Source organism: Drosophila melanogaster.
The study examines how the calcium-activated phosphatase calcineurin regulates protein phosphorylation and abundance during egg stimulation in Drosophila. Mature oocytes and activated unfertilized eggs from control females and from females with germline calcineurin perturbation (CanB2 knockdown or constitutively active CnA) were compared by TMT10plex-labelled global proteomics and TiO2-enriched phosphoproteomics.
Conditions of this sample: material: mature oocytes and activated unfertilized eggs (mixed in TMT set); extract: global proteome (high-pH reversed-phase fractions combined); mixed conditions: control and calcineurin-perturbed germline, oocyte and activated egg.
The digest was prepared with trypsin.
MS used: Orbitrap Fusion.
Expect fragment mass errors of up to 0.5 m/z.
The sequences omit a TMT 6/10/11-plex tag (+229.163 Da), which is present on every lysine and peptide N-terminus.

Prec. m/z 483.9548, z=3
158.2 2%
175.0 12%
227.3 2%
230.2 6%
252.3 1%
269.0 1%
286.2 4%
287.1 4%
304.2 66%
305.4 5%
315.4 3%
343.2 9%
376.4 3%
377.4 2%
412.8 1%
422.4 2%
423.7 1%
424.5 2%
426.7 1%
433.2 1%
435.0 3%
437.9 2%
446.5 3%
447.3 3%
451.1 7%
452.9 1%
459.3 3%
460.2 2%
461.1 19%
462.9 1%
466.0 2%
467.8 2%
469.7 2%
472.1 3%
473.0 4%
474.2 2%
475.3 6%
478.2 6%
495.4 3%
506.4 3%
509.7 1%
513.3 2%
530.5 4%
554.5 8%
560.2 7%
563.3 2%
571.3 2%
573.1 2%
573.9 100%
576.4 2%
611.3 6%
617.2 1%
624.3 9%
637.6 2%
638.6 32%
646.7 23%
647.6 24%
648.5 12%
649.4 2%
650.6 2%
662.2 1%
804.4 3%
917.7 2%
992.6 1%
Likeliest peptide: IYGKPEER
Certainty: 99%
Modifications: only the fixed ones | Calculated mass: 1448.8393 Da | Mass error: +2.2 ppm | Share of listed intensity explained: 58% | Backbone bonds with an ion: 5 of 7 | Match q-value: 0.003
Fragment matches: b(6)(2+) (573.9); y(2) (304.2); b(7)(2+) (638.6); b(4)(2+) (461.1); y(1) (175.0); b(1) (343.2); y(7)(2+) (554.5); y(4) (530.5); y(2)-H2O (286.2); y(6)(2+) (473.0); a(1) (315.4); b(2) (506.4)